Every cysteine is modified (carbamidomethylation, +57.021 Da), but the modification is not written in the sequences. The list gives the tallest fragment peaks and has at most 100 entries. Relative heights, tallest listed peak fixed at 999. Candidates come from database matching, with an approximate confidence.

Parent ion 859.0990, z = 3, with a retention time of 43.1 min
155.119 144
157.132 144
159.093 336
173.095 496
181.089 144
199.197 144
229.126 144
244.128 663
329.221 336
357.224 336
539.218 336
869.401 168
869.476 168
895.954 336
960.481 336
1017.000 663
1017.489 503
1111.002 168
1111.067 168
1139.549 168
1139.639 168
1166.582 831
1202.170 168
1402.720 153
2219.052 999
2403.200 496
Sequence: TAAIWNETEFSRLENFASTFLK (0.60)
Assigned peaks: y18 2219.052 | y19^2 1166.582 | b3 244.128 | y17^2 1017.000 | b2 173.095 | y20 2403.200 | Imm-W 159.093 | internal-SRL 357.224 | b8-H2O 869.401

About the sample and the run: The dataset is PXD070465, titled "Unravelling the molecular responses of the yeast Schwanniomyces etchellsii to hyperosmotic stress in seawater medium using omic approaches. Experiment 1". Sample conditions: organism: Schwanniomyces etchellsii; strain: CECT 11406; material: yeast cells. Digestion was done with trypsin. Mass spectrometer: TripleTOF 6600+.